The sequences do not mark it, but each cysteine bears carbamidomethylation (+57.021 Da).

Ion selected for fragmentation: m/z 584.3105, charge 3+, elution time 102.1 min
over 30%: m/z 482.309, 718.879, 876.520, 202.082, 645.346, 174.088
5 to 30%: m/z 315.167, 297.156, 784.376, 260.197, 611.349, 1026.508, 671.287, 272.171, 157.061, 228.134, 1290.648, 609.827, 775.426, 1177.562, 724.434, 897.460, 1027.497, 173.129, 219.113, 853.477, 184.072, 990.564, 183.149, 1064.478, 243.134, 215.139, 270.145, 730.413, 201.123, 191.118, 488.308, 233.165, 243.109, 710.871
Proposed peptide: NSIFANNNPYKDIIK
Reliability: 99%
Modified residues: none; Chemical formula: C79H123N21O24; Calculated monoisotopic mass: 1749.9050 Da; Mass error: +2.7 ppm; Explained intensity: 53%; Bond coverage: 8 of 14; Protein match: Uncharacterized protein aq_372 (aq_372, O66695); Measured neutral mass: 1749.910 Da; Residues whose order the peaks leave open: N1-S2, P9-K11, D12-I13, I14-K15
Assigned peaks:
ion	m/z
internal SI-CO	173.13
a(2)+	174.09
b(2)-H2O+	184.07
internal FA-CO	191.12
internal SI	201.12
b(2)+	202.08
internal FA	219.11
y(2)+	260.20
b(3)-H2O+	297.16
b(3)+	315.17
y(4)+	488.31
y(10)++	609.83
y(11)++	645.35
y(12)++	718.88
internal PYKDII	730.41
y(13)++	775.43
y(7)+	876.52
y(8)+	990.56

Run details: The specimen is from Aquifex aeolicus. The sample: strain: VF5; material: cells; medium: SME mineral medium with H2/CO2 and thiosulfate; time: late exponential phase; extract: soluble fraction. Digested with trypsin. Setup: Q Exactive, HCD.